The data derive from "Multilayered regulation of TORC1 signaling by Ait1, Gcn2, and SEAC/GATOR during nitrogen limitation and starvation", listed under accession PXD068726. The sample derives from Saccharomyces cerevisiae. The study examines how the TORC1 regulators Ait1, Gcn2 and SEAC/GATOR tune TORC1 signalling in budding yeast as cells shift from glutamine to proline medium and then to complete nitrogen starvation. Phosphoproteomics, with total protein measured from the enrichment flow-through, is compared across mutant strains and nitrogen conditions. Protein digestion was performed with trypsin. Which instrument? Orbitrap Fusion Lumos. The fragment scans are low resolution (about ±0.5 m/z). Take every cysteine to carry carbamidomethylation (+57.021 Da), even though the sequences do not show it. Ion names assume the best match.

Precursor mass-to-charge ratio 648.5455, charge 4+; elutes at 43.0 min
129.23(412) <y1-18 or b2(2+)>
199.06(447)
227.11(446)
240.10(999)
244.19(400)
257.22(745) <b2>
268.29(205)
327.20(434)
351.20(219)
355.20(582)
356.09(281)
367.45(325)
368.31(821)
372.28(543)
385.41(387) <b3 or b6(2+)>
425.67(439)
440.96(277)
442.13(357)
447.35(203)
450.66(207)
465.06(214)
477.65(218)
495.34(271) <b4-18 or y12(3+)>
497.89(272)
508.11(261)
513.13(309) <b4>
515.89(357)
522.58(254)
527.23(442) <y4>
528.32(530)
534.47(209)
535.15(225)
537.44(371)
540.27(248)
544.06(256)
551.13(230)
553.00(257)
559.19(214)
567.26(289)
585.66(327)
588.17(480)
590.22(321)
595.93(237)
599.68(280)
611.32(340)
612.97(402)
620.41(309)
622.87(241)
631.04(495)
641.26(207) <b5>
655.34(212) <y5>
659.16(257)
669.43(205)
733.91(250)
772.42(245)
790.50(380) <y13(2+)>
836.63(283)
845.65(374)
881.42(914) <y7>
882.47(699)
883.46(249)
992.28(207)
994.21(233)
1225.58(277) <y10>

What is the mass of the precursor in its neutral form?
That works out to 2590.153 Da: (m/z − 1.00728) × 4.

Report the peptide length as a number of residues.
Length: 21 residues.

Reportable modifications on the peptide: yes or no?
Modifications to report: none.

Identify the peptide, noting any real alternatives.
1) QQQQQQDQPEQSEQPEQHQDK [confident, 99%]

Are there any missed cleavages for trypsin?
The peptide contains none.

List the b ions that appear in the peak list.
b2, b4 and b5.